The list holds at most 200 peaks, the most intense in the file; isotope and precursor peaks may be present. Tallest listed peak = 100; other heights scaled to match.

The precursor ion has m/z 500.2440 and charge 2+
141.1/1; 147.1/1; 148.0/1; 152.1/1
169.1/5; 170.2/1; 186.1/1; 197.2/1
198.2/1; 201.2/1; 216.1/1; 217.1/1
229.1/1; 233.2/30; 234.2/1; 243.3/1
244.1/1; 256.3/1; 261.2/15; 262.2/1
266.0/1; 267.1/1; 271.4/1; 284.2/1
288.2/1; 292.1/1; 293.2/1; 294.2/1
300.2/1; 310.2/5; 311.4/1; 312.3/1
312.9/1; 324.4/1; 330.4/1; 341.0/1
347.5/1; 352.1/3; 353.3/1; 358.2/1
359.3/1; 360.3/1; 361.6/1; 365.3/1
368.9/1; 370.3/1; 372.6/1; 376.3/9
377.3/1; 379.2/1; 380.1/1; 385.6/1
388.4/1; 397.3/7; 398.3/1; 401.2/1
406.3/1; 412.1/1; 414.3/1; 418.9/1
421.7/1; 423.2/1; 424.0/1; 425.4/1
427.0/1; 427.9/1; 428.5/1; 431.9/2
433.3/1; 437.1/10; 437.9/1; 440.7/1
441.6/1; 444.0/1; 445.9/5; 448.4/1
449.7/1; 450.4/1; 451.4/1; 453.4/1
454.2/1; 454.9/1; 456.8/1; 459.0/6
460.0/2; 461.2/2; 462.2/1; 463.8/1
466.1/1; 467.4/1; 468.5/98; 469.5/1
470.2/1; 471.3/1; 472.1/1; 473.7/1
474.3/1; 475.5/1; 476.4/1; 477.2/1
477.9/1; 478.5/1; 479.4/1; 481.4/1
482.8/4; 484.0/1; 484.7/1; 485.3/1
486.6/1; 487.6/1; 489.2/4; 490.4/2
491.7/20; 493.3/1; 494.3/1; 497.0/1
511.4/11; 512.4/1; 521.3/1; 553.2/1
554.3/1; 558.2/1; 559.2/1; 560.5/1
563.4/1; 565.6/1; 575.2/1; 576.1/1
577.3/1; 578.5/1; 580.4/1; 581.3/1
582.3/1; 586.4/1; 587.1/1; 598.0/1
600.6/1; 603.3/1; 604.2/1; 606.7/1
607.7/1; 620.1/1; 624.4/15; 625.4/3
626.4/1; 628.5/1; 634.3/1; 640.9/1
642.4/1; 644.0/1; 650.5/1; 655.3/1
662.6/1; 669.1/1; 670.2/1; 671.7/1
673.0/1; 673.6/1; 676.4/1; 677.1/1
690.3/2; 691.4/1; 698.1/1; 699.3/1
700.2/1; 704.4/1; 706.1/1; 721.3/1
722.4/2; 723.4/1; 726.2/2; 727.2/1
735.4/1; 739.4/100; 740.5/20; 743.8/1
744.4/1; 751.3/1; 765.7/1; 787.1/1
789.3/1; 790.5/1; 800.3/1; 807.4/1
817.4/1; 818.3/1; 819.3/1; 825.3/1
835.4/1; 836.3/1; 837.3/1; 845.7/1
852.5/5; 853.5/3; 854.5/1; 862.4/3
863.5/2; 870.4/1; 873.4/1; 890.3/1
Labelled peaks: y2 at 310.2, y3 at 397.3, y4 at 511.4, y5 at 624.4, y6 at 739.4, y7 at 852.5, b2 at 261.2, b3 at 376.3, b4 at 489.2, b7 at 853.5, a2 at 233.2, a4 at 461.2, b3 M+1 at 377.3, y3 M+1 at 398.3, y4 M+1 at 512.4, y5 M+1 at 625.4, y6 M+1 at 740.5, b7 M+1 at 854.5
Candidates:
* M(ox)IDINSYK, high
Modifications: oxidation on M1 | Elemental formula: C43H70N10O15S | Calculated mass: 998.4743 Da | Mass error: -0.8 ppm | Intensity explained: 51% | Cleavages seen: 7 of 7 | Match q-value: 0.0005 | Species: Bacteroides thetaiotaomicron | Neutral mass: 998.473 Da | Stretches of unproven order: none

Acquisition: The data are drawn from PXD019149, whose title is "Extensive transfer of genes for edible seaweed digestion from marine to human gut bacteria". The material is from Bacteroides thetaiotaomicron. The sample: strain: 3731. Digestion: trypsin. The spectra come from LTQ Orbitrap Classic, and fragmentation was by CID. Fragment tolerance: 0.5 m/z.